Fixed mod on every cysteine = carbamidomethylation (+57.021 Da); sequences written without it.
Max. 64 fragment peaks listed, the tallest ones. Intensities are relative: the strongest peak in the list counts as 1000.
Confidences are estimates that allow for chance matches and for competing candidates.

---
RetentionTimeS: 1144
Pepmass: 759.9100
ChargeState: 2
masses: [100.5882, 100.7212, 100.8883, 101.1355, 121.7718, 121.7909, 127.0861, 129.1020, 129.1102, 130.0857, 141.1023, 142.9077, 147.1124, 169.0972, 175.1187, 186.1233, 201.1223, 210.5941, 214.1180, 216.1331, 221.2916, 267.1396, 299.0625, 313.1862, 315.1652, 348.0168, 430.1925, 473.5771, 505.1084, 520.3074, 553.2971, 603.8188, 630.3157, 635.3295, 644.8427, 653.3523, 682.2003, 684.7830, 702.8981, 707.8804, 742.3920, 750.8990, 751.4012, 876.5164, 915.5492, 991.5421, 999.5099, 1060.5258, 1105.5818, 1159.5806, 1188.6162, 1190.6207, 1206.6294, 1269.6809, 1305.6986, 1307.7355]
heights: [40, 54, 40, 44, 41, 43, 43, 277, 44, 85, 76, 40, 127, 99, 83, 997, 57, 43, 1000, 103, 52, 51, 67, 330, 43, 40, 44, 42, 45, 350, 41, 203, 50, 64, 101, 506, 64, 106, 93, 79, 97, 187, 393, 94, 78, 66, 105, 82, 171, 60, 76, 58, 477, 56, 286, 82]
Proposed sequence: NVVTNDKLDGTSKK - 99%
Mods: none
Calculated monoisotopic mass: 1517.8049 Da
Share of listed intensity explained: 77%
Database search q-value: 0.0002
Protein's organism: Marchantia polymorpha
Measured neutral mass: 1517.805 Da
Order taken from the database: N1-V2, K7-L8, G10-K13
Fragment annotation: y1 at 147.11 | y5 at 520.31 | y6 at 635.33 | y8 at 876.52 | y9 at 991.54 | y10 at 1105.58 | y10^2+ at 553.30 | y11 at 1206.63 | y11^2+ at 603.82 | y12 at 1305.70 | y12^2+ at 653.35 | b2 at 214.12 | b3 at 313.19 | b9 at 999.51 | y1-H2O at 129.10 | y1-NH3 at 130.09 | y11-H2O at 1188.62 | y12-NH3^2+ at 644.84 | a2 at 186.12 | precursor-H2O^2+ at 750.90 | precursor-NH3^2+ at 751.40 | internal-VT at 201.12 | internal-SK at 216.13 | internal-VTN at 315.17 | internal-VTND at 430.19

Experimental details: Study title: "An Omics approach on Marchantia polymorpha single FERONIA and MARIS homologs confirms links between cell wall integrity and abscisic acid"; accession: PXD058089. This sample is of Marchantia polymorpha origin. Sample conditions: run type: fraction series; material: thallus with rhizoids; pooled conditions: Tak-1, Tak-2, Mpfer-1, Mpmri-1; extract: strong cation exchange fractionation; fraction: SCX fraction 8. The peptides result from digestion with trypsin. Instrument = Q Exactive Plus; fragmentation = HCD.